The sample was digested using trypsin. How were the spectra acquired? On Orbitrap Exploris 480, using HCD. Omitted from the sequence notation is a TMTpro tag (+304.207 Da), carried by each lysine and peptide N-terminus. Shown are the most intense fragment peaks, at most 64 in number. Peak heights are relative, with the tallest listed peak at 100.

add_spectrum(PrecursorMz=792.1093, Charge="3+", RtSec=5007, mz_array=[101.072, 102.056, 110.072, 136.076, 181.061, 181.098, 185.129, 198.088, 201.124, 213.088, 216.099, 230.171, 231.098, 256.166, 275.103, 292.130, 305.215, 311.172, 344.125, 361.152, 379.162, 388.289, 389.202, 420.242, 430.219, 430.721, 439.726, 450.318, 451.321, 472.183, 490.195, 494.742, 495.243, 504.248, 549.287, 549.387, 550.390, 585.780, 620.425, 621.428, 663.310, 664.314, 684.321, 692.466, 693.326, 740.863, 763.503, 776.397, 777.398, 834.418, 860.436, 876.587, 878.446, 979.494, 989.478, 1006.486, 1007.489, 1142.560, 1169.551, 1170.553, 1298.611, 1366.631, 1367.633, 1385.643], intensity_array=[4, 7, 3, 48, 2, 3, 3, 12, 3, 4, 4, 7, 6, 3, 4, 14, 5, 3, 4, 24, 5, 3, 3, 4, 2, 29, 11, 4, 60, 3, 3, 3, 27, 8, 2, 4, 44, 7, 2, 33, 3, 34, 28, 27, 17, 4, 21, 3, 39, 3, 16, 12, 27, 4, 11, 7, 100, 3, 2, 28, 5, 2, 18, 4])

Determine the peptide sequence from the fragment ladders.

With a charge of 3+, the precursor at m/z 792.1093 amounts to 2373.306 Da as a neutral molecule.

y-ion ladder, read starting at the C-terminus, from H2O plus a proton (19.018):
y1 451.321: +432.303 = K(+304.21)
y2 550.390: +99.069 = V
y3 621.428: +71.038 = A
y4 692.466: +71.038 = A
y5 763.503: +71.037 = A
y6 876.587: +113.084 = L/I
Final y -> MH+: 1497.73 = an unread stretch

b ladder as read from the N-terminus, with a proton (1.007) as the base:
b1 420.242: +419.235 = D with the terminal +304.21
b2 549.287: +129.045 = E
b3 664.314: +115.027 = D
b4 777.398: +113.084 = L/I
b5 878.446: +101.048 = T
b6 1007.489: +129.043 = E
b7 1170.553: +163.064 = Y
b8 1298.611: +128.058 = Q
b9 1385.643: +87.032 = S

Given the precursor mass, the b ion at 1385.643 and the y ion at 876.587 break bonds that are 113.09 apart: L/I

The spectrum is assigned to DEDITEYQSILAAAVK, calculated mass 2373.292 Da. The mass differences alone cannot distinguish L from I.

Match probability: 0.99
Fragment ions: 451.321 is y1, 550.390 is y2, 621.428 is y3, 692.466 is y4, 763.503 is y5, 876.587 is y6, 420.242 is b1, 549.287 is b2, 664.314 is b3, 777.398 is b4, 878.446 is b5, 1007.489 is b6, 1170.553 is b7, 1298.611 is b8, 1385.643 is b9, 860.436 is b5-H2O, 989.478 is b6-H2O, 1367.633 is b9-H2O, 979.494 is a6, 1142.560 is a7, 185.129 is int LA, 198.088 is int QS-H2O, 201.124 is int SI, 213.088 is int TE-H2O, 216.099 is int QS, 231.098 is int TE, 256.166 is int LAA, 292.130 is int YQ, 361.152 is int YQS-H2O, 379.162 is int YQS, 101.072 is immonium Q, 102.056 is immonium E, 136.076 is immonium Y, 305.215 is intact tag